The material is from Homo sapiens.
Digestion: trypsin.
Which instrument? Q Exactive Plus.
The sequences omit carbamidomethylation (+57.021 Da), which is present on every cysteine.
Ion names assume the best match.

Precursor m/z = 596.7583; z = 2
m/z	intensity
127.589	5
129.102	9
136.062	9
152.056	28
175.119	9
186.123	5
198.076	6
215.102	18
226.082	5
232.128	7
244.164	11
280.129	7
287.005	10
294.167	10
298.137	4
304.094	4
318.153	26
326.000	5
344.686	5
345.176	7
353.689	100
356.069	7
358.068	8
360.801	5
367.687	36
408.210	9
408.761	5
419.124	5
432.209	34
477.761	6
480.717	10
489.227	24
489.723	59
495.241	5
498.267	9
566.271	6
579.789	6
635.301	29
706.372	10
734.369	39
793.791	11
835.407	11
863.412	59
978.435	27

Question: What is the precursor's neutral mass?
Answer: 1191.502 Da. Working: subtract the proton mass 1.00728 from the m/z, then multiply by 2.

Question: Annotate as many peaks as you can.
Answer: 232.128 (y2), 294.167 (b2), 408.210 (b3), 495.241 (b4), 566.271 (b5), 215.102 (y2-NH3), 635.301 (b6-H3PO4), 318.153 (b6-H3PO4 2+), 734.369 (b7-H3PO4), 367.687 (b7-H3PO4 2+), 863.412 (b8-H3PO4), 432.209 (b8-H3PO4 2+), 489.227 (b9-H3PO4 2+)

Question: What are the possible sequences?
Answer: RHNSAS[Phospho]VENV [secure, 99%]